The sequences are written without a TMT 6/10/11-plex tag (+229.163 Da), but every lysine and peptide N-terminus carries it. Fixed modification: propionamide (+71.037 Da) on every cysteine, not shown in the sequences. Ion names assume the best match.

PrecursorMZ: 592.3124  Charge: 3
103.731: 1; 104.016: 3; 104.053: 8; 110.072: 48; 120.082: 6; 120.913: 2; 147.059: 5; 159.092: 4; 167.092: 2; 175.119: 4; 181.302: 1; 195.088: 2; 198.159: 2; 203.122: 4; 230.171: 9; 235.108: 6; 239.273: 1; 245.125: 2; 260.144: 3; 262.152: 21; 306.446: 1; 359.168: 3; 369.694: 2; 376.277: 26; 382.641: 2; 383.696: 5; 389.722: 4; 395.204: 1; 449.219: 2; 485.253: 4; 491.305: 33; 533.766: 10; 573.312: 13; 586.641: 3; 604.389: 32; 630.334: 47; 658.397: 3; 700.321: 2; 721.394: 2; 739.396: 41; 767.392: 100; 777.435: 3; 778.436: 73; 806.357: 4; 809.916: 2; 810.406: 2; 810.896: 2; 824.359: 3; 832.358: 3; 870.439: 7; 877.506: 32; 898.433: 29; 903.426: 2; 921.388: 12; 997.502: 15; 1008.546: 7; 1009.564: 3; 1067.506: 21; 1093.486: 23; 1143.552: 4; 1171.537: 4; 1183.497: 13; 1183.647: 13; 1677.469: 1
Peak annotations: 376.28 = y1 +K | 491.31 = y2 +D | 604.39 = y3 +L | 778.44 = y4 +C | 389.72 = y4^2 | 877.51 = y5 +V | 1008.55 = y6 +M | 573.31 = b3 +DID | 630.33 = b4 +G | 767.39 = b5 +H | 898.43 = b6 +M | 997.50 = b7 +V | 739.40 = a5 | 870.44 = a6 | 586.64 = parent-NH3^3 | 167.09 = internal-GH-CO | 195.09 = internal-GH | 104.05 = M immonium | 110.07 = H immonium | 230.17 = tag ion
Peptide: DIDGHMVCLDK
Probability correct: 99%
Modified residues: only the fixed ones
Elemental formula: C70[13C]8H129N17[15N]2O23S2
Theoretical neutral mass: 1773.9159 Da
Bond coverage: 8 of 10
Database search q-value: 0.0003
From protein: Phospholipid hydroperoxide glutathione peroxidase GPX4 (Gpx4, O70325)
Measured neutral mass: 1773.915 Da
Order not fixed by the main ion series: D1-D3

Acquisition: Sample origin: Mus musculus. Sample details: material: brain myelin; mixed conditions: wild type and FA2H knockout at 6, 13 and 17 months. The digest was prepared with trypsin. The instrument in this experiment was LTQ Orbitrap Velos. Fragment m/z values are singly charged equivalents where a charge could be assigned, and as recorded otherwise.